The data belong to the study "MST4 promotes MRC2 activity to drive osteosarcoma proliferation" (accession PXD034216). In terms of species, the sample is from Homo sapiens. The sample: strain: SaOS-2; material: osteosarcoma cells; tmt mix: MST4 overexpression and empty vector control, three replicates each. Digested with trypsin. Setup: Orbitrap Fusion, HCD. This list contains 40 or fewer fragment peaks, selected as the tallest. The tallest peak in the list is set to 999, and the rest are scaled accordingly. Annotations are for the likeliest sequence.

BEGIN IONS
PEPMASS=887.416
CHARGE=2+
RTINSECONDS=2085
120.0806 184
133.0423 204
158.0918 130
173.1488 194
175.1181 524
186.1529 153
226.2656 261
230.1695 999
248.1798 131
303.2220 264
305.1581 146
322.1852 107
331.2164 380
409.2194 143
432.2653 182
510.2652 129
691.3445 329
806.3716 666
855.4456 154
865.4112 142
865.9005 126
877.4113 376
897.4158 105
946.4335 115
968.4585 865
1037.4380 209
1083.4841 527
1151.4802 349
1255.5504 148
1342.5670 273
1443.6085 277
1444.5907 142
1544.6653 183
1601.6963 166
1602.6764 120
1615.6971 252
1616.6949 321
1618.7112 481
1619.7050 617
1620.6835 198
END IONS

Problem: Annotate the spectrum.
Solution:
230.1695 intact tag
968.4585 y8
806.3716 b6
1083.4841 y9
175.1181 y1
331.2164 b1
877.4113 b7
1151.4802 b9
691.3445 b5
1443.6085 y13
1342.5670 y12
303.2220 a1
1037.4380 b8
133.0423 immonium C(cam)
120.0806 immonium F
432.2653 b2
305.1581 y2-NH3
409.2194 y3
158.0918 y1-NH3
510.2652 y4
322.1852 y2
897.4158 y7

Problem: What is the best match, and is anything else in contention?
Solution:
  (+229.16)-TTSGDDAC(+57.02)NLTSFR (99%)

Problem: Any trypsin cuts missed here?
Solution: No missed sites.

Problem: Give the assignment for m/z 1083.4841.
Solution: That's y9 at m/z 1083.4841, in other words the last 9 residues (DACNLTSFR), charge 1+.